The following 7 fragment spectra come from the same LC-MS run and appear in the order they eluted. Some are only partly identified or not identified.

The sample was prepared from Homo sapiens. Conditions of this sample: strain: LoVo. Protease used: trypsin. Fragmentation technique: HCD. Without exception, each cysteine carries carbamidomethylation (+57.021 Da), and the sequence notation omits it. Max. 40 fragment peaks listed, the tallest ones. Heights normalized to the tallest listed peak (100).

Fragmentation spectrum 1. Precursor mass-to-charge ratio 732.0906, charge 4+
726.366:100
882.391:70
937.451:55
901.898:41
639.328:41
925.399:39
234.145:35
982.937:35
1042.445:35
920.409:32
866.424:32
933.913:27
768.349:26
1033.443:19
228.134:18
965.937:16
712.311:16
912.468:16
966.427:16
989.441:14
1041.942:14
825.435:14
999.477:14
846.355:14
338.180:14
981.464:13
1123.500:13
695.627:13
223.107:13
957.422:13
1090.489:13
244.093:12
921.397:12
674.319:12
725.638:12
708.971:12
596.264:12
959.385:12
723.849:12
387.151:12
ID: IESHETANLQDDRN(deam)SQSSSVSYLESK [low]; IESHETANLQDDRNSQ(deam)SSSVSYLESK [low]
These differ only in where the modification sits.
From protein: PHD finger protein 3 (PHF3, Q92576)
Species: Homo sapiens
Peak annotations, taking the likeliest candidate:
726.366:100 = y6
882.391:70 = b8
937.451:55 = none
901.898:41 = y16++
639.328:41 = y5
925.399:39 = none
234.145:35 = y2
982.937:35 = none
1042.445:35 = b19-NH3++
920.409:32 = b16++
866.424:32 = none
933.913:27 = none
768.349:26 = b7
1033.443:19 = none
228.134:18 = int NL
965.937:16 = y17++
712.311:16 = none
912.468:16 = y8
966.427:16 = none
989.441:14 = none
1041.942:14 = b19-H2O++
825.435:14 = y7
999.477:14 = none
846.355:14 = none
338.180:14 = none
981.464:13 = none
1123.500:13 = none
695.627:13 = none
223.107:13 = none
957.422:13 = y17-NH3++
1090.489:13 = none
244.093:12 = int QD
921.397:12 = none
674.319:12 = none
725.638:12 = none
708.971:12 = none
596.264:12 = b5
959.385:12 = none
723.849:12 = none
387.151:12 = none

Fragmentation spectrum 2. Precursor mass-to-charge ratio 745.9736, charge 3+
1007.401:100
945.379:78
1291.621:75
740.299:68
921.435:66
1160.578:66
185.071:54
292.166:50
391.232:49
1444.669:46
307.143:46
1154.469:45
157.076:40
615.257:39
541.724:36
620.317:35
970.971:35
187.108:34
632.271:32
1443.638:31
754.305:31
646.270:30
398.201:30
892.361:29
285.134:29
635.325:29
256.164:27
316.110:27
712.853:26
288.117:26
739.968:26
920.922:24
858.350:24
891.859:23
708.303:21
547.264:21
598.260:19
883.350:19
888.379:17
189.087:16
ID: DTEDFRQDFHSEMSGFCK [very high]
Theoretical neutral mass: 2234.8997 Da
From protein: RNA-binding protein 48 (RBM48, Q5RL73)
Species: Homo sapiens
Peak annotations:
1007.401:100 = b8
945.379:78 = y8
1291.621:75 = none
740.299:68 = parent-NH3+++
921.435:66 = none
1160.578:66 = none
185.071:54 = none
292.166:50 = none
391.232:49 = none
1444.669:46 = none
307.143:46 = y2
1154.469:45 = b9
157.076:40 = none
615.257:39 = y10++
541.724:36 = y9++
620.317:35 = none
970.971:35 = none
187.108:34 = none
632.271:32 = none
1443.638:31 = none
754.305:31 = b12++
646.270:30 = b10++
398.201:30 = none
892.361:29 = b15++ M+1
285.134:29 = int FH
635.325:29 = none
256.164:27 = none
316.110:27 = none
712.853:26 = none
288.117:26 = none
739.968:26 = parent-H2O+++
920.922:24 = none
858.350:24 = y7
891.859:23 = b15++
708.303:21 = none
547.264:21 = int DFRQ
598.260:19 = y5
883.350:19 = b15-NH3++
888.379:17 = y14++
189.087:16 = a2

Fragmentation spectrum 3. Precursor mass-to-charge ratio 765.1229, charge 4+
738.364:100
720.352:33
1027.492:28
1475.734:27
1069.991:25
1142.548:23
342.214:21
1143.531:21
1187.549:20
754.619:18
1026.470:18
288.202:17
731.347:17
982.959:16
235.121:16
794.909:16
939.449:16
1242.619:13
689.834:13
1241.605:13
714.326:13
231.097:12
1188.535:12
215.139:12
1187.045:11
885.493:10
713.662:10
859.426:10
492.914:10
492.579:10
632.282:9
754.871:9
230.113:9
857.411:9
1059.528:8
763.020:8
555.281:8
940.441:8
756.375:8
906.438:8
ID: (carb)-LGKTELSFSSSCEIPHVDGLHSSEELR [very high]
Theoretical neutral mass: 3056.4509 Da
From protein: Histone-lysine N-methyltransferase SETD2 (SETD2, Q9BYW2)
Species: Homo sapiens
Peak annotations:
738.364:100 = y13++
720.352:33 = y6
1027.492:28 = none
1475.734:27 = y13
1069.991:25 = y19++
1142.548:23 = y10
342.214:21 = b3
1143.531:21 = y20++
1187.549:20 = y21++ M+1
754.619:18 = none
1026.470:18 = y18++
288.202:17 = y2
731.347:17 = none
982.959:16 = y17++
235.121:16 = int PH
794.909:16 = y14++
939.449:16 = y16++
1242.619:13 = y11 M+1
689.834:13 = y12++
1241.605:13 = y11
714.326:13 = none
231.097:12 = int TE
1188.535:12 = none
215.139:12 = none
1187.045:11 = y21++
885.493:10 = none
713.662:10 = y19+++
859.426:10 = y15++
492.914:10 = y13+++ M+1
492.579:10 = y13+++
632.282:9 = none
754.871:9 = none
230.113:9 = none
857.411:9 = y7
1059.528:8 = none
763.020:8 = none
555.281:8 = b5-NH3
940.441:8 = none
756.375:8 = none
906.438:8 = none

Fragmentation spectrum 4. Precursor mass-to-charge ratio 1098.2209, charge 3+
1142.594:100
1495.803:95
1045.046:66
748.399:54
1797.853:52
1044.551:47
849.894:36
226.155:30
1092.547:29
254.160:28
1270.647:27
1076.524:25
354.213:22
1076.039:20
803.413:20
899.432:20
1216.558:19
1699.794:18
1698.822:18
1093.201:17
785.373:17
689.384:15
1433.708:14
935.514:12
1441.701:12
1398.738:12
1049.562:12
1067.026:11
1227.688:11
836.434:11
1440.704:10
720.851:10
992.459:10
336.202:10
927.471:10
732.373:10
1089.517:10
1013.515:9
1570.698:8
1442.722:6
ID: RPHNAIFVNFEDEEVPKQPLEAAAQTWR [high]
Theoretical neutral mass: 3291.6425 Da
From protein: General transcription factor 3C polypeptide 5 (GTF3C5, Q9Y5Q8)
Species: Homo sapiens
Peak annotations:
1142.594:100 = y10
1495.803:95 = y13
1045.046:66 = none
748.399:54 = y13++
1797.853:52 = b15
1044.551:47 = none
849.894:36 = b14++
226.155:30 = int PK
1092.547:29 = parent-NH3+++
254.160:28 = b2
1270.647:27 = y11
1076.524:25 = none
354.213:22 = int PKQ
1076.039:20 = b18++
803.413:20 = y7
899.432:20 = b15++
1216.558:19 = none
1699.794:18 = none
1698.822:18 = none
1093.201:17 = none
785.373:17 = b13++
689.384:15 = b6
1433.708:14 = none
935.514:12 = b8
1441.701:12 = b12 M+1
1398.738:12 = y12
1049.562:12 = b9
1067.026:11 = b18-H2O++
1227.688:11 = none
836.434:11 = none
1440.704:10 = b12
720.851:10 = b12++
992.459:10 = none
336.202:10 = none
927.471:10 = none
732.373:10 = y6
1089.517:10 = none
1013.515:9 = none
1570.698:8 = none
1442.722:6 = y25-H2O++

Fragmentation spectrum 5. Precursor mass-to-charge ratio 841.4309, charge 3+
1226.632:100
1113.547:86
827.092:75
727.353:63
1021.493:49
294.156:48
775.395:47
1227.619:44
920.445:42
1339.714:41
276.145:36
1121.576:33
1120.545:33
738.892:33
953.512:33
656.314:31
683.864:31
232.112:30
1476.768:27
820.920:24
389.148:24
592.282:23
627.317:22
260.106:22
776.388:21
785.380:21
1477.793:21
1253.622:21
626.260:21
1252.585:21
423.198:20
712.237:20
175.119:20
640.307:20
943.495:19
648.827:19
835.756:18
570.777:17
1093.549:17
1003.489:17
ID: (carb)-GVHEDTHKVHLLCLLANGFYR [moderate]; GVHEDTHK(carb)VHLLCLLANGFYR [very low]
These differ only in where the modification sits.
From protein: DNA repair protein complementing XP-C cells (XPC, Q01831)
Species: Homo sapiens
Peak annotations, taking the likeliest candidate:
1226.632:100 = y10
1113.547:86 = y9
827.092:75 = none
727.353:63 = y6
1021.493:49 = none
294.156:48 = none
775.395:47 = none
1227.619:44 = none
920.445:42 = none
1339.714:41 = y11
276.145:36 = none
1121.576:33 = none
1120.545:33 = none
738.892:33 = y12++
953.512:33 = y8
656.314:31 = y5
683.864:31 = none
232.112:30 = none
1476.768:27 = y12
820.920:24 = none
389.148:24 = none
592.282:23 = b10++
627.317:22 = none
260.106:22 = none
776.388:21 = b13-H2O++
785.380:21 = b13++
1477.793:21 = none
1253.622:21 = none
626.260:21 = none
1252.585:21 = none
423.198:20 = none
712.237:20 = none
175.119:20 = y1
640.307:20 = b11-NH3++
943.495:19 = none
648.827:19 = b11++
835.756:18 = parent-NH3+++
570.777:17 = none
1093.549:17 = y18++
1003.489:17 = none

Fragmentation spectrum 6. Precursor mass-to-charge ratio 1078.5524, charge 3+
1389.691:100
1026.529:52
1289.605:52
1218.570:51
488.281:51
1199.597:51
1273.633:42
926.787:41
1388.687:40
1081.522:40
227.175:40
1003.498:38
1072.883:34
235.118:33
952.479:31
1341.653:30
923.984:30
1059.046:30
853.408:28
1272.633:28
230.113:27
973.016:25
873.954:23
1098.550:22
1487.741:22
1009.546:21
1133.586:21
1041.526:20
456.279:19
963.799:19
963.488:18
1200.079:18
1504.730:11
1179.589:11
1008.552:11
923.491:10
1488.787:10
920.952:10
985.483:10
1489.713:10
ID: ILTQPHFMALLQTHDVVAHEVYSDEALR [very high]
Theoretical neutral mass: 3232.6339 Da
From protein: Peripheral plasma membrane protein CASK (CASK, O14936)
Species: Homo sapiens
Peak annotations:
1389.691:100 = y24++
1026.529:52 = none
1289.605:52 = y11
1218.570:51 = y10
488.281:51 = y4
1199.597:51 = none
1273.633:42 = none
926.787:41 = none
1388.687:40 = y12
1081.522:40 = y9
227.175:40 = b2
1003.498:38 = none
1072.883:34 = parent-NH3+++
235.118:33 = int PH
952.479:31 = y8
1341.653:30 = none
923.984:30 = none
1059.046:30 = none
853.408:28 = y7
1272.633:28 = b22++
230.113:27 = int TQ
973.016:25 = b17++
873.954:23 = b15++
1098.550:22 = none
1487.741:22 = y13
1009.546:21 = none
1133.586:21 = y20++
1041.526:20 = y18++
456.279:19 = b4
963.799:19 = none
963.488:18 = none
1200.079:18 = none
1504.730:11 = none
1179.589:11 = none
1008.552:11 = b18++
923.491:10 = b16++
1488.787:10 = none
920.952:10 = y16++
985.483:10 = none
1489.713:10 = none

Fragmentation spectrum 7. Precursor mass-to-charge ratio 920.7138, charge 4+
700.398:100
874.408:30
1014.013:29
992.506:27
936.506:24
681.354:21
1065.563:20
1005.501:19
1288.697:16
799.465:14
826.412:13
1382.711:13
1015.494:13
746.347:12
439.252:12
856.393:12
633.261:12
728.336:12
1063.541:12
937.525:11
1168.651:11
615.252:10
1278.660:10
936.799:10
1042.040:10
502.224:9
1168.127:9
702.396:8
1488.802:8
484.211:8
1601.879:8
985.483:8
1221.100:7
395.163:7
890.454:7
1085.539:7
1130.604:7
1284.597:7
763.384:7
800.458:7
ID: AGGSASAMLQPLLDNQVGFK(carb)NMQNVEHVPLSLDR [high]
Theoretical neutral mass: 3678.8246 Da
From protein: Proteasome subunit beta type-1 (PSMB1, P20618)
Species: Homo sapiens
Peak annotations:
700.398:100 = y6
874.408:30 = b10
1014.013:29 = y17++
992.506:27 = none
936.506:24 = none
681.354:21 = int PLLDNQ
1065.563:20 = y9
1005.501:19 = y17-NH3++
1288.697:16 = none
799.465:14 = y7
826.412:13 = y14++
1382.711:13 = none
1015.494:13 = none
746.347:12 = b9
439.252:12 = int PLLD
856.393:12 = b10-H2O
633.261:12 = b8
728.336:12 = b9-H2O
1063.541:12 = y18++
937.525:11 = none
1168.651:11 = none
615.252:10 = b8-H2O
1278.660:10 = none
936.799:10 = none
1042.040:10 = none
502.224:9 = b7
1168.127:9 = none
702.396:8 = none
1488.802:8 = none
484.211:8 = b7-H2O
1601.879:8 = none
985.483:8 = none
1221.100:7 = none
395.163:7 = none
890.454:7 = none
1085.539:7 = none
1130.604:7 = none
1284.597:7 = none
763.384:7 = none
800.458:7 = none